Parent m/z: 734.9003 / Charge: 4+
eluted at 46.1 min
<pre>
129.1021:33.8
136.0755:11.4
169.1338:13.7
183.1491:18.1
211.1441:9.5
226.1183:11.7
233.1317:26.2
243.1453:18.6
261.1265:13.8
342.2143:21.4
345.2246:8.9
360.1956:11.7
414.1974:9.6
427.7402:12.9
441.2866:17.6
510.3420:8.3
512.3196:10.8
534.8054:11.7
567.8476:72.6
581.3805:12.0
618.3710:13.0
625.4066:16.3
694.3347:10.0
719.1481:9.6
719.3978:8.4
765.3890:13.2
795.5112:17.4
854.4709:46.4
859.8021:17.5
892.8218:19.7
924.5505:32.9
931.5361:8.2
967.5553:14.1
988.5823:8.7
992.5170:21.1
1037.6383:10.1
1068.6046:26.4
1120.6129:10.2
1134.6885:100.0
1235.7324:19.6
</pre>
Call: M(+15.99)LVNTTDRAPALGYAILKNLAYADGLR
Posterior probability: 60%
Observed mass: 2935.572 Da
Peaks accounted for: a2 (233.13), y9 (992.52), y25(3+) (892.82), y24(3+) (859.80), b2 (261.13), y7 (765.39), b3 (360.20), imm. Y (136.08), y10 (1120.61), y3 (345.22)
Probably mixed in: NKVVAINDLTPIETIAHLLK, charge 3, m/z 734.77; its peaks: b2 (243.15), b3 (342.21), y4 (510.34), b5 (512.32), y5 (581.38), b6 (625.41), y7 (795.51), b8 (854.47), y8 (924.55), b9 (967.56), y9 (1037.64), b10 (1068.60), y10 (1134.69), y11 (1235.73)

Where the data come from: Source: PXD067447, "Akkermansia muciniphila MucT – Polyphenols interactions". Sample: Akkermansia muciniphila ATCC BAA-835. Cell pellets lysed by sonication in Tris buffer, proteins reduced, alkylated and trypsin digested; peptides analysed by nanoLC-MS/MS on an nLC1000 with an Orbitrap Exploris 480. Sample details: strain: MucT (ATCC BAA-835); material: cells; medium: basal medium; treatment: vehicle control; time: 21 h. The proteins underwent trypsin digestion. Instrument used: Orbitrap Exploris 480. Fragmentation used: HCD.